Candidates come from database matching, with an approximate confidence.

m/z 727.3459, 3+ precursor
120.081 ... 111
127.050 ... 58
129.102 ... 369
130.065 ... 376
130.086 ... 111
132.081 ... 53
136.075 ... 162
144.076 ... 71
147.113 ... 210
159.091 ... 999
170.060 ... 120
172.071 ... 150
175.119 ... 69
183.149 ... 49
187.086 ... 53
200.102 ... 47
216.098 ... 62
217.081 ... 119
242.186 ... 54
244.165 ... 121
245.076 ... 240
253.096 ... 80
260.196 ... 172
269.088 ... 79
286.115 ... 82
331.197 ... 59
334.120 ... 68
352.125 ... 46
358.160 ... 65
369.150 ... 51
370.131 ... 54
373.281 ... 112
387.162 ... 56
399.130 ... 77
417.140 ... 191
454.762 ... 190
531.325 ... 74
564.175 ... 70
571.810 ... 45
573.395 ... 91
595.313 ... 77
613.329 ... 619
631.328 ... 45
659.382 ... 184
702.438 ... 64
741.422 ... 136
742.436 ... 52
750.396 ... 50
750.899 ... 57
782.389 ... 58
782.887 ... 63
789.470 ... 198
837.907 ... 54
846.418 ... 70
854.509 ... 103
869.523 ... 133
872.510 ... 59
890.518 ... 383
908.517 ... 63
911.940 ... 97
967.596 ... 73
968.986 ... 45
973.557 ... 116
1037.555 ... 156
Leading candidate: DEIMQNELSNDPIQTAIAR plus a sodium ion in place of a proton (+21.982 Da), site not determined
How sure: toss-up
Observed mass: 2179.016 Da
Peak labels:
120.081 ... 111 [unassigned]
127.050 ... 58 [unassigned]
129.102 ... 369 [unassigned]
130.065 ... 376 [unassigned]
130.086 ... 111 [unassigned]
132.081 ... 53 [unassigned]
136.075 ... 162 [unassigned]
144.076 ... 71 [unassigned]
147.113 ... 210 [unassigned]
159.091 ... 999 [unassigned]
170.060 ... 120 [unassigned]
172.071 ... 150 [unassigned]
175.119 ... 69 [y1]
183.149 ... 49 [unassigned]
187.086 ... 53 [unassigned]
200.102 ... 47 [unassigned]
216.098 ... 62 [unassigned]
217.081 ... 119 [a2]
242.186 ... 54 [unassigned]
244.165 ... 121 [unassigned]
245.076 ... 240 [b2]
253.096 ... 80 [unassigned]
260.196 ... 172 [unassigned]
269.088 ... 79 [unassigned]
286.115 ... 82 [unassigned]
331.197 ... 59 [unassigned]
334.120 ... 68 [unassigned]
352.125 ... 46 [unassigned]
358.160 ... 65 [b3]
369.150 ... 51 [unassigned]
370.131 ... 54 [unassigned]
373.281 ... 112 [unassigned]
387.162 ... 56 [unassigned]
399.130 ... 77 [unassigned]
417.140 ... 191 [unassigned]
454.762 ... 190 [unassigned]
531.325 ... 74 [y5]
564.175 ... 70 [unassigned]
571.810 ... 45 [unassigned]
573.395 ... 91 [unassigned]
595.313 ... 77 [unassigned]
613.329 ... 619 [unassigned]
631.328 ... 45 [unassigned]
659.382 ... 184 [y6]
702.438 ... 64 [unassigned]
741.422 ... 136 [unassigned]
742.436 ... 52 [unassigned]
750.396 ... 50 [unassigned]
750.899 ... 57 [unassigned]
782.389 ... 58 [y14²⁺]
782.887 ... 63 [y14²⁺ isotope]
789.470 ... 198 [unassigned]
837.907 ... 54 [y15-NH3²⁺]
846.418 ... 70 [y15²⁺]
854.509 ... 103 [unassigned]
869.523 ... 133 [y8]
872.510 ... 59 [unassigned]
890.518 ... 383 [unassigned]
908.517 ... 63 [unassigned]
911.940 ... 97 [y16²⁺]
967.596 ... 73 [unassigned]
968.986 ... 45 [unassigned]
973.557 ... 116 [unassigned]
1037.555 ... 156 [unassigned]

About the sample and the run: Origin (species): Drosophila melanogaster. The peptides come from proteins digested with trypsin. Which instrument and fragmentation? Q Exactive and HCD.